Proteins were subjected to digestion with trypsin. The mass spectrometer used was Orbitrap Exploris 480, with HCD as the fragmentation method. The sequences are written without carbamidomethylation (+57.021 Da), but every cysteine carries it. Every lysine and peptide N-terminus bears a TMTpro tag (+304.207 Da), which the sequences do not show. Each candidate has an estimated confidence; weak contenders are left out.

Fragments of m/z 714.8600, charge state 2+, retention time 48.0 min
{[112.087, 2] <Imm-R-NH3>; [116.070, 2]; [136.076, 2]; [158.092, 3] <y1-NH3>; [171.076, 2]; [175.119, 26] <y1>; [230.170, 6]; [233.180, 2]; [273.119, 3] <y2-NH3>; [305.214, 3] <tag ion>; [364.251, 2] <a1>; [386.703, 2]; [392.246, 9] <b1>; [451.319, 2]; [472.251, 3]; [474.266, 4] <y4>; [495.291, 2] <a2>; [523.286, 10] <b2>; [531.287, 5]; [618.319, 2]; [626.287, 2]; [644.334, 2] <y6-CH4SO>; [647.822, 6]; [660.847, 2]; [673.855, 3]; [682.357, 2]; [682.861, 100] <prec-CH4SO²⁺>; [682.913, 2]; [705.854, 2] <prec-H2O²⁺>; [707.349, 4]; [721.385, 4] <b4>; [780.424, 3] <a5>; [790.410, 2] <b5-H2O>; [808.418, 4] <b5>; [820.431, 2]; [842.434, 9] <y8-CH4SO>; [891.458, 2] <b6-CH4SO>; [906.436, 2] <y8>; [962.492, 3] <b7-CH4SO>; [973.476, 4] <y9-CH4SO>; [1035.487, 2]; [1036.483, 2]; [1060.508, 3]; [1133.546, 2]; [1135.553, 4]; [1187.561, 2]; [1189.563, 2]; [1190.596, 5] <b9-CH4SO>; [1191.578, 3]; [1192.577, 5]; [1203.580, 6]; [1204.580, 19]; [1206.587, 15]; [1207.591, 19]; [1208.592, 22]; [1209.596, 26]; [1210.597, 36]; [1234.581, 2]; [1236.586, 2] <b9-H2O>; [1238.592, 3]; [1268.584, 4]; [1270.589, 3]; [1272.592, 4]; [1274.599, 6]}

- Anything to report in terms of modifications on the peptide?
  Yes. To be listed: oxidation on M6.

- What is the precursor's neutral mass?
  The expression (m/z − 1.00728) × 2 evaluates to 1427.705 Da.

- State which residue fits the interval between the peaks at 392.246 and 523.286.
  The observed gap, 131.040, agrees with the residue mass of methionine (M), 131.040.

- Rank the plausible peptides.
  SMPTSM(+15.99)ALDR [0.99]

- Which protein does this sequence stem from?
  Phosphoglucomutase-like protein 5 (PGM5, Q15124), residues 339 to 348.

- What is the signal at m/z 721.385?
  The peak at m/z 721.385 is b4: the first 4 residues (SMPT), charge 1+.